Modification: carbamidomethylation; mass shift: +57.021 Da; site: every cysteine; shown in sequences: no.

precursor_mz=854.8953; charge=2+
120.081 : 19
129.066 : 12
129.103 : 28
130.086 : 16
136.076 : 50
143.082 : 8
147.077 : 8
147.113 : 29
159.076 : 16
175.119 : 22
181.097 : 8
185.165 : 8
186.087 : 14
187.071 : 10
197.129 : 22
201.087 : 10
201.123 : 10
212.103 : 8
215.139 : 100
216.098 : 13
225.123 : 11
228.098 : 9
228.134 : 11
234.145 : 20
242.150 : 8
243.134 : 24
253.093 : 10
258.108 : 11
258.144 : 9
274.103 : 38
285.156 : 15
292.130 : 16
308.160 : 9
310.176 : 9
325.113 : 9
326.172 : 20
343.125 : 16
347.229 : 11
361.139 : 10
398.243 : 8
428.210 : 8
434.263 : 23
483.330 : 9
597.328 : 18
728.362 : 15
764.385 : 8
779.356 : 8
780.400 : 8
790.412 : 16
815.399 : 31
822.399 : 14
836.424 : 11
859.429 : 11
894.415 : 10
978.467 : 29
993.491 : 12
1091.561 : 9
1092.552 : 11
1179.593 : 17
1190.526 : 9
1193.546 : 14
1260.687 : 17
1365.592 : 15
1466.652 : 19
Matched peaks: y1 (147.113); y2 (234.145); y3 (347.229); y4 (434.263); y5 (597.328); y6 (728.362); y7 (815.399); y8 (978.467); y10 (1193.546); y12 (1365.592); y13 (1466.652); b2 (243.134); y1-H2O (129.103); y1-NH3 (130.086); b2-H2O (225.123); b3-H2O (326.172); a2 (215.139); internal-TG (159.076); internal-SL (201.123); internal-SQ (216.098); internal-TGD (274.103); internal-QY (292.130); Imm-Y (136.076)
Putative IDs:
* EITGDSQYSMYSLSK [0.99]
Chemical formula: C73H113N17O28S; Calculated mass: 1707.7662 Da; Share of listed intensity explained: 55%; Backbone bonds with an ion: 11 of 14; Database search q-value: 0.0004; Observed mass: 1707.776 Da

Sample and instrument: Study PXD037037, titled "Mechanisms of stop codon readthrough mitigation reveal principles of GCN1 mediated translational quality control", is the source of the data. Organisms in this study: Caenorhabditis elegans and Homo sapiens. The proteins were cleaved with trypsin. Which instrument and fragmentation? Q Exactive HF and HCD.